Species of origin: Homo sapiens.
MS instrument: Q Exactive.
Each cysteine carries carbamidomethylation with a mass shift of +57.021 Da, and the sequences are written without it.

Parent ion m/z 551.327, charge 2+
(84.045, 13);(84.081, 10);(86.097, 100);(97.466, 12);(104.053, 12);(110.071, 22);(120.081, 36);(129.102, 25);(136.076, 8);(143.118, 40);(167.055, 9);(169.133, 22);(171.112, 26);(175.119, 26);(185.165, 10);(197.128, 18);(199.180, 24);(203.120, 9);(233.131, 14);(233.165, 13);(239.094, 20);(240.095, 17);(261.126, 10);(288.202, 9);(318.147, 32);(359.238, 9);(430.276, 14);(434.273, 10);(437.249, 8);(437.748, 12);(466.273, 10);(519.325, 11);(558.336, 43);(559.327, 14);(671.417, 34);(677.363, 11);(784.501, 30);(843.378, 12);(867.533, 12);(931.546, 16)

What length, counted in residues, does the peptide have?
The peptide is 10 residues long.

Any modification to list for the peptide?
Yes, the peptide is modified: oxidation on M3.

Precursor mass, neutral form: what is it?
1100.639 Da, which is the difference m/z − 1.00728 multiplied by 2.

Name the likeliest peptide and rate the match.
1. AVM[+15.9949]LIQAAIR	0.99

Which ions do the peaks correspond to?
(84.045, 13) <imm. Q-17>;(84.081, 10) <?>;(86.097, 100) <imm. L/I>;(97.466, 12) <?>;(104.053, 12) <imm. M>;(110.071, 22) <?>;(120.081, 36) <?>;(129.102, 25) <?>;(136.076, 8) <?>;(143.118, 40) <a2>;(167.055, 9) <?>;(169.133, 22) <?>;(171.112, 26) <b2>;(175.119, 26) <y1>;(185.165, 10) <?>;(197.128, 18) <?>;(199.180, 24) <?>;(203.120, 9) <?>;(233.131, 14) <internal M[+15.9949]L-28>;(233.165, 13) <?>;(239.094, 20) <?>;(240.095, 17) <?>;(261.126, 10) <internal M[+15.9949]L>;(288.202, 9) <y2>;(318.147, 32) <b3>;(359.238, 9) <y3>;(430.276, 14) <y4>;(434.273, 10) <y8-64^2>;(437.249, 8) <?>;(437.748, 12) <?>;(466.273, 10) <y8^2>;(519.325, 11) <precursor-64^2>;(558.336, 43) <y5>;(559.327, 14) <?>;(671.417, 34) <y6>;(677.363, 11) <?>;(784.501, 30) <y7>;(843.378, 12) <?>;(867.533, 12) <y8-64>;(931.546, 16) <y8>

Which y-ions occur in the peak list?
y1, y2, y3, y4, y5, y6, y7 and y8.